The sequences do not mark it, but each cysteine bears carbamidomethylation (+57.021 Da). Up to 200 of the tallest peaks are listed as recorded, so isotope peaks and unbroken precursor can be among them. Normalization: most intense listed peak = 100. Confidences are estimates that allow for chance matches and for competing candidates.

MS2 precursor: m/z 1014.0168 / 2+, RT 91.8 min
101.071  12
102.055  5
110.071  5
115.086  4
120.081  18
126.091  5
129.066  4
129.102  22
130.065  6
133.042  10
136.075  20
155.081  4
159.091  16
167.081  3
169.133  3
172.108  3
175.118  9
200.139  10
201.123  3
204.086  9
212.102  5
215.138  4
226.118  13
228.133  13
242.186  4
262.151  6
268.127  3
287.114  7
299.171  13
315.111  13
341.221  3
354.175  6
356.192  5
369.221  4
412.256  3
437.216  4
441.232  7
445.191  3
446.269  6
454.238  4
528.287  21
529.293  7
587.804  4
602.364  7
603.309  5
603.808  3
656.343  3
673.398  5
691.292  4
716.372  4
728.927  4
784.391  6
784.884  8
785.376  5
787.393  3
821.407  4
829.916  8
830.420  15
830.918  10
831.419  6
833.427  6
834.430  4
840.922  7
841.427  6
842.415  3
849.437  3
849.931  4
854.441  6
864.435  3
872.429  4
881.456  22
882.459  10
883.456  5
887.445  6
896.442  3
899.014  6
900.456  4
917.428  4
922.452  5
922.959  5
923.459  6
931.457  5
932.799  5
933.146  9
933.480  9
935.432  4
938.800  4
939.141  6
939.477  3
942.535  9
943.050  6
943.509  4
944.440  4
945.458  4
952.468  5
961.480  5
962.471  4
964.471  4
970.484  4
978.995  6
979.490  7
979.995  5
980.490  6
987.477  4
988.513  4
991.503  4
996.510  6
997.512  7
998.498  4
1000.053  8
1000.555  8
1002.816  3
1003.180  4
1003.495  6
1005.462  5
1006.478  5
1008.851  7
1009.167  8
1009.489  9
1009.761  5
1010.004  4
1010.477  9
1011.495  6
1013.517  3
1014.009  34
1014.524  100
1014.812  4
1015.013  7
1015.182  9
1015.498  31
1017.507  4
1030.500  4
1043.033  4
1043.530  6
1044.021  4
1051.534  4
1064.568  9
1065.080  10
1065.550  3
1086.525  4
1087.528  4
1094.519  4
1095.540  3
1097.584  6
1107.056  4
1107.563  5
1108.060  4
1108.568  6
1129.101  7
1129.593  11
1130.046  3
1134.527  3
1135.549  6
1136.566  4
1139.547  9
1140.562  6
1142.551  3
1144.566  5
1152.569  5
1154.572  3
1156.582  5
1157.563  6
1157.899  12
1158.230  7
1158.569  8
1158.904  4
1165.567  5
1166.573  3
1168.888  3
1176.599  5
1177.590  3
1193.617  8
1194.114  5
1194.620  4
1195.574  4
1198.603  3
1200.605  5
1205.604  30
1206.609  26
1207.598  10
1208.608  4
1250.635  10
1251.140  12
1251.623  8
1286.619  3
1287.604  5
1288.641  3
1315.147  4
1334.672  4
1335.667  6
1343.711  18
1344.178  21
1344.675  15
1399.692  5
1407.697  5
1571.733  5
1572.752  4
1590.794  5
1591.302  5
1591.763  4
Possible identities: none found

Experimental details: Conditions of this sample: material: tempeh; extract: SDS lysate, S-Trap tryptic peptides. Enzyme: trypsin. Instrument = Orbitrap Exploris 480; fragmentation = HCD.